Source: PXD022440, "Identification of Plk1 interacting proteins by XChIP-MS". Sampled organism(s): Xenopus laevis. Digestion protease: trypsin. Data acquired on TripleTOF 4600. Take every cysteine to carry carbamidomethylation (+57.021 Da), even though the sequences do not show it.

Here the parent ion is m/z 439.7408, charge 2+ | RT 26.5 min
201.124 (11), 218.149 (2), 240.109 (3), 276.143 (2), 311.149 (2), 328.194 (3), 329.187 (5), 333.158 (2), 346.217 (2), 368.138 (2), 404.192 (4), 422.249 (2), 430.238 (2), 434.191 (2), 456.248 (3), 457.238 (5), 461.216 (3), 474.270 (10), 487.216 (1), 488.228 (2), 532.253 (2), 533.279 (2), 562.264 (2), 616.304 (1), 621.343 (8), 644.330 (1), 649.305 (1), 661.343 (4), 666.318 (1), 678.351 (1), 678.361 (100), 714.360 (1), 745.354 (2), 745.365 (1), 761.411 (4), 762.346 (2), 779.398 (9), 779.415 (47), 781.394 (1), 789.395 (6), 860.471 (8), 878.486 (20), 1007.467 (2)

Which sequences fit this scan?
VTGFQQAK
Assignment confidence: confident, 99%
Also possible: none

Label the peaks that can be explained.
218.149,y2
346.217,y3
474.270,y4
621.343,y5
678.361,y6
779.398,y7
201.124,b2
533.279,b5
661.343,b6
329.187,y3-NH3
457.238,y4-NH3
761.411,y7-H2O
714.360,b7-H2O
333.158,internal-GFQ
404.192,internal-FQQ
461.216,internal-GFQQ